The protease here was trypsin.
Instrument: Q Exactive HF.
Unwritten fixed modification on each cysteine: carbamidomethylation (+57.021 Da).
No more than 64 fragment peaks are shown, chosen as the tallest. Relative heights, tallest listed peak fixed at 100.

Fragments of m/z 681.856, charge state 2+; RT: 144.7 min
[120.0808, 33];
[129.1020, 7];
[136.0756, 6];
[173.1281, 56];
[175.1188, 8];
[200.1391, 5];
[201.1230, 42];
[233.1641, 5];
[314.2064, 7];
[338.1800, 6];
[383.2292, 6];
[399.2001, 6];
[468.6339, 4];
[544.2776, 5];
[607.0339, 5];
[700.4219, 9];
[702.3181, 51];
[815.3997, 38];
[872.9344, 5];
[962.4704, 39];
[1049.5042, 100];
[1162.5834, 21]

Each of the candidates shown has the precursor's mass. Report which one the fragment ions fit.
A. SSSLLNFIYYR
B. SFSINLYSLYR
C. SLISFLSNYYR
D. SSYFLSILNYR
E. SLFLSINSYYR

Choose C, SLISFLSNYYR. For the b and y ions, the match counts are 2 for A, 2 for B, 9 for C, 2 for D and 6 for E.

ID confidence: secure, 99%
Peak identities: 1049.5042 y8 | 173.1281 a2 | 702.3181 y5 | 201.1230 b2 | 962.4704 y7 | 815.3997 y6 | 120.0808 immonium F | 1162.5834 y9 | 175.1188 y1 | 314.2064 b3 | 338.1800 y2 | 383.2292 b4-H2O | 399.2001 y6-H2O(2+) | 136.0756 immonium Y